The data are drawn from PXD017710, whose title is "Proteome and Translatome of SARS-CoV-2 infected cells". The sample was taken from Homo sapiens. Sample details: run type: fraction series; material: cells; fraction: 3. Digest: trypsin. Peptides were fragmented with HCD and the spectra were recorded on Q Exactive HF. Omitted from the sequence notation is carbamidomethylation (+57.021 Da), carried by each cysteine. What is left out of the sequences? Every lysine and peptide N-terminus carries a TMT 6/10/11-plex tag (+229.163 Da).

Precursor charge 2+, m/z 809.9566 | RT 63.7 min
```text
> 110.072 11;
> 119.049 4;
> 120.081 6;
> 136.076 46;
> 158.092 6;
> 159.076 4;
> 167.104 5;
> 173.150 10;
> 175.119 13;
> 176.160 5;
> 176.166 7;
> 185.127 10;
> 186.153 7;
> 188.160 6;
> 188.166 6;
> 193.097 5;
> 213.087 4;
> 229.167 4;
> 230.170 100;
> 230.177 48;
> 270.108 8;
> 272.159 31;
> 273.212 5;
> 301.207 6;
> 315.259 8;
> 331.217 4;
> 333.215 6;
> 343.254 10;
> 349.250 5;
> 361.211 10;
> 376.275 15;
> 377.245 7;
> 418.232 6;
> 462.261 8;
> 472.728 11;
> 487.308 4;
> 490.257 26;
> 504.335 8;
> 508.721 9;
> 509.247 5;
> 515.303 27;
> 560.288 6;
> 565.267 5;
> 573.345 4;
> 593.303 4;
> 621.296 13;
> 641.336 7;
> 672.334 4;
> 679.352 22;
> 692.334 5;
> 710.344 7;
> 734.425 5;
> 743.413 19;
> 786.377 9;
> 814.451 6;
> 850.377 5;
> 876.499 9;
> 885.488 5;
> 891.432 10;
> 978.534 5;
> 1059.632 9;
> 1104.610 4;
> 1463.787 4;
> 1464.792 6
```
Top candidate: LGDIDAATEQK, probability 99%
Modified residues: only the fixed ones
Formula: C64[13C]8H121N15[15N]2O24
Monoisotopic mass: 1617.8979 Da
Mass error: +0.4 ppm
Explained intensity: 32%
Bond coverage: 7 of 10
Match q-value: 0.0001
Organism: Homo sapiens
Observed mass: 1617.899 Da
Labelled peaks: 376.275 = y1 | 504.335 = y2 | 734.425 = y4 | 876.499 = y6 | 1104.610 = y8 | 343.254 = b1 | 515.303 = b3 | 743.413 = b5 | 814.451 = b6 | 885.488 = b7 | 315.259 = a1 | 487.308 = a3 | 230.170 = tag ion